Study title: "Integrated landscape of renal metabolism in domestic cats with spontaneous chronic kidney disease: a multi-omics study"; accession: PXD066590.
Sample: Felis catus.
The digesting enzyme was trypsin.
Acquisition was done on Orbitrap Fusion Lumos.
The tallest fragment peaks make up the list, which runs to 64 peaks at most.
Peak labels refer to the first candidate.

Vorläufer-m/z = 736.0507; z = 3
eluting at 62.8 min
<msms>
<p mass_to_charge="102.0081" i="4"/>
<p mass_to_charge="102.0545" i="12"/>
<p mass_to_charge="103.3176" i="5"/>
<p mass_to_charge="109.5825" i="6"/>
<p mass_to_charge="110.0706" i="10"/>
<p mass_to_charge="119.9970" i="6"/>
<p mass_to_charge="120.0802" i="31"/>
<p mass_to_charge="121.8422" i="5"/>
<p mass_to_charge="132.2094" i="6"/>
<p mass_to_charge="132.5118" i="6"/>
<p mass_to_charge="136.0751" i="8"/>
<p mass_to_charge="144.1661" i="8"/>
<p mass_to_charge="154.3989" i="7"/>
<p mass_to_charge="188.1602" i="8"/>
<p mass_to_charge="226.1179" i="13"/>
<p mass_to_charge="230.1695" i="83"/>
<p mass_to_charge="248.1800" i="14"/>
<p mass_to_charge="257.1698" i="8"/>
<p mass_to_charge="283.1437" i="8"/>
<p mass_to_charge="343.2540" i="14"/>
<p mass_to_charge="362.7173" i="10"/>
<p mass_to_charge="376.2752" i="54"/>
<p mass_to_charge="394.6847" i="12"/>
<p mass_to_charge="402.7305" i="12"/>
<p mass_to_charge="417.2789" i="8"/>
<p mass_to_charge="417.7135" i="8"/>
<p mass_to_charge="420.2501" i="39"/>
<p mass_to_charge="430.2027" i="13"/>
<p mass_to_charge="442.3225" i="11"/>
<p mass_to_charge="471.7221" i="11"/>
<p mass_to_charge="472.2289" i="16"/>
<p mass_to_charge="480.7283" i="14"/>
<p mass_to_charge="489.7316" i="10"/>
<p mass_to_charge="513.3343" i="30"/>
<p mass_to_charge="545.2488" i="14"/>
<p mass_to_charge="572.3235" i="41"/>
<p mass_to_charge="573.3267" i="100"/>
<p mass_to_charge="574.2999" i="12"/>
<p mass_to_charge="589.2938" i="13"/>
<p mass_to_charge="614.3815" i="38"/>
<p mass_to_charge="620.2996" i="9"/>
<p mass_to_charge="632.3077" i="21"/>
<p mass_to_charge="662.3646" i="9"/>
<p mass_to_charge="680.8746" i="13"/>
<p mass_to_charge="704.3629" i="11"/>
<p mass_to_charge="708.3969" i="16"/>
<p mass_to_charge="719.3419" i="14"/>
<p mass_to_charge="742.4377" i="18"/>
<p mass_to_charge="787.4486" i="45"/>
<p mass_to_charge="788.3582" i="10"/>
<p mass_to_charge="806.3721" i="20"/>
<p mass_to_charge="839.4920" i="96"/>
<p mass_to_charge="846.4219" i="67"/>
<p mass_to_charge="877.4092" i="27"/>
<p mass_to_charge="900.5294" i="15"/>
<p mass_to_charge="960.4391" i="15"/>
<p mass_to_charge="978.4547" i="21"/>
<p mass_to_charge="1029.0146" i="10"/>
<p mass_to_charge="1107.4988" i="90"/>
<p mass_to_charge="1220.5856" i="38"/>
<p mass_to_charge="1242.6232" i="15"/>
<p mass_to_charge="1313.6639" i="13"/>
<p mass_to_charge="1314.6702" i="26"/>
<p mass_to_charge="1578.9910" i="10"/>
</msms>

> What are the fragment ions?
102.0545 (imm. E), 110.0706 (imm. H), 120.0802 (imm. F), 226.1179 (internal-PQ), 230.1695 (tag ion), 257.1698 (y2++), 362.7173 (y4-H2O++), 376.2752 (y1), 420.2501 (y5++), 513.3343 (y2), 614.3815 (y3), 632.3077 (b4), 719.3419 (b5), 742.4377 (y4), 788.3582 (b6-H2O), 806.3721 (b6), 839.4920 (y5), 877.4092 (b7), 960.4391 (b8-H2O), 978.4547 (b8), 1107.4988 (b9), 1220.5856 (b10)

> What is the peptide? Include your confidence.
  [TMT6plex]-TEGDSSATELFPQTHK[TMT6plex]	very high, 99%

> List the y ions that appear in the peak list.
y1, y2, y3, y4 and y5.